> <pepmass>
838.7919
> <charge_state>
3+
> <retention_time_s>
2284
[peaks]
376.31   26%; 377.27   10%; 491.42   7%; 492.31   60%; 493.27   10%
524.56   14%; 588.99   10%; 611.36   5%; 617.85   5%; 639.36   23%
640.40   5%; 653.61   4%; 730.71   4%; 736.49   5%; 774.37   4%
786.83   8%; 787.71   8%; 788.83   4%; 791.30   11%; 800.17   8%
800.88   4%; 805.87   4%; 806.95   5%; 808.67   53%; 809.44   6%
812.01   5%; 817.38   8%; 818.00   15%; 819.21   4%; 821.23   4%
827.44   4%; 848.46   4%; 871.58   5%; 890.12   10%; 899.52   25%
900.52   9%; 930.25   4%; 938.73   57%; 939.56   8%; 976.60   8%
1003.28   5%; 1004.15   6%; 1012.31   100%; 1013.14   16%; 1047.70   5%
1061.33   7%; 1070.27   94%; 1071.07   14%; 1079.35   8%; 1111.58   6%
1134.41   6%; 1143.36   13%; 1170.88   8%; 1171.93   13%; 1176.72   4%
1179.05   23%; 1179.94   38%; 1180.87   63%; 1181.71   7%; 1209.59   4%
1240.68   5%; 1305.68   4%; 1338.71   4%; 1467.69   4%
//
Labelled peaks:
y1 376.31
y2 491.42
b2 492.31
b2 iso1 493.27
y5++ 524.56
y6++ 588.99
a3 611.36
b3 639.36
b3 iso1 640.40
y7++ 653.61
b4 736.49
y10++ 808.67
y3 848.46
y11++ 890.12
b5 899.52
b5 iso1 900.52
y12++ 938.73
y4 976.60
y13++ 1012.31
y5 1047.70
b14++ 1070.27
y6 1176.72
b8 1209.59
y7 1305.68
b9 1338.71
b10 1467.69
Potential peptides:
- [+229.1629]-FDFPYPNVEEAQK[+229.1629]DK[+229.1629] (99%)
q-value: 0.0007 | Protein's organism: Homo sapiens

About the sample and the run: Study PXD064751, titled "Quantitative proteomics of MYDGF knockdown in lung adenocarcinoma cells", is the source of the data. Origin (species): Homo sapiens. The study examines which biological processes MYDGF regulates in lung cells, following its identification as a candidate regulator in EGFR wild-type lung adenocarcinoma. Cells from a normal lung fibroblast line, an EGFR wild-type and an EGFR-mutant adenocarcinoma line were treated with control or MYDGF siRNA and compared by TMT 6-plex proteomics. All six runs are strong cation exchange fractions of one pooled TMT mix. The proteins underwent trypsin digestion. Setup: Orbitrap Fusion Lumos, CID. The fragment scans are low resolution (about ±0.5 m/z).